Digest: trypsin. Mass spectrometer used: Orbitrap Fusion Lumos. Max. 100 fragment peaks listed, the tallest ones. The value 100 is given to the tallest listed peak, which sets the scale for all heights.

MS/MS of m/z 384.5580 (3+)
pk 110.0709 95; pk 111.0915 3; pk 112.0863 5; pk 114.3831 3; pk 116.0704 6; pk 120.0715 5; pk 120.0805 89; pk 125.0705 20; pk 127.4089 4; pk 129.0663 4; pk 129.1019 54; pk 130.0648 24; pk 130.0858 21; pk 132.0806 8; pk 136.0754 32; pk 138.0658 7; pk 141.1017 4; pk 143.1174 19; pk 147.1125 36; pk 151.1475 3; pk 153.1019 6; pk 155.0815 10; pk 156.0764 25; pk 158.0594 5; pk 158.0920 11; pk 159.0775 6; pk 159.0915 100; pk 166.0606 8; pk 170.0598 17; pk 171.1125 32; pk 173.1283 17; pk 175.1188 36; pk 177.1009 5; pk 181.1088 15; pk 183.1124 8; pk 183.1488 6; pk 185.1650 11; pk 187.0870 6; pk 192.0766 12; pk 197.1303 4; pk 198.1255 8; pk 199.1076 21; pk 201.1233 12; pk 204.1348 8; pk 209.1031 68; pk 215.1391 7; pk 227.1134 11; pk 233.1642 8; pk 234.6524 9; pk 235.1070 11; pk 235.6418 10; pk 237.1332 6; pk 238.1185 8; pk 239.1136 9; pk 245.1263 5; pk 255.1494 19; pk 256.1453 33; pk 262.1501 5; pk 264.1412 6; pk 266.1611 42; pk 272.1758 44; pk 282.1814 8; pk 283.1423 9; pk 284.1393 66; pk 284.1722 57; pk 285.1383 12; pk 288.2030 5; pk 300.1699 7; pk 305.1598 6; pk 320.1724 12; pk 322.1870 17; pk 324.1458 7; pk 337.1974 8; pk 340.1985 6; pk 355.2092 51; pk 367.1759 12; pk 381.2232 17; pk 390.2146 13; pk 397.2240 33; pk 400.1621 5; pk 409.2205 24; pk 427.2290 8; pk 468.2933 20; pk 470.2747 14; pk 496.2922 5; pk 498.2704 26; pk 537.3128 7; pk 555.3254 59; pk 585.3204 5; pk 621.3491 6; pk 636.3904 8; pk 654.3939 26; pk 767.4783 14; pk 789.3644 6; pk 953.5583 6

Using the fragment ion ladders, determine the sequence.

For the precursor at m/z 384.5580 in charge state 3+, the neutral mass is 1150.652 Da.

We read the y series from the C-terminus, starting from water plus a proton (19.018):
y1 147.1125: +128.0947 = K
y2 284.1722: +137.0597 = H
y3 355.2092: +71.0370 = A
y4 468.2933: +113.0841 = L/I
y5 555.3254: +87.0321 = S
y6 654.3939: +99.0685 = V
y7 767.4783: +113.0844 = L/I
y8 953.5583: +186.0800 = W
Mass difference, last y ion to MH+: 198.10 = a gap consistent with P + T

b ladder as read from the N-terminus, with a proton (1.007) as the base:
b2 199.1076: +198.1003 = a gap consistent with P + T
b4 498.2704: +299.1628 = a gap consistent with L/I + W

Reading, N- to C-terminus: [gap 198.1003]WLVSLAHK (unresolved stretches are given as masses). L is written for L/I.

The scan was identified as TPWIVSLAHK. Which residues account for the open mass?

- TP: calculated 198.100, observed 198.1003
Whole peptide: calculated 1150.650 Da, measured 1150.652.

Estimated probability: 99%
Assigned peaks: 110.0709 Imm-H; 129.1019 y1-H2O; 130.0858 y1-NH3; 147.1125 y1; 159.0915 Imm-W; 171.1125 a2; 199.1076 b2; 234.6524 y4++; 266.1611 y2-H2O; 284.1722 y2; 322.1870 internal-LAH; 337.1974 y3-H2O; 355.2092 y3; 367.1759 b3-H2O; 397.2240 internal-PWI; 409.2205 internal-SLAH; 468.2933 y4; 470.2747 a4; 496.2922 internal-PWIV; 498.2704 b4; 537.3128 y5-H2O; 555.3254 y5; 654.3939 y6; 767.4783 y7; 953.5583 y8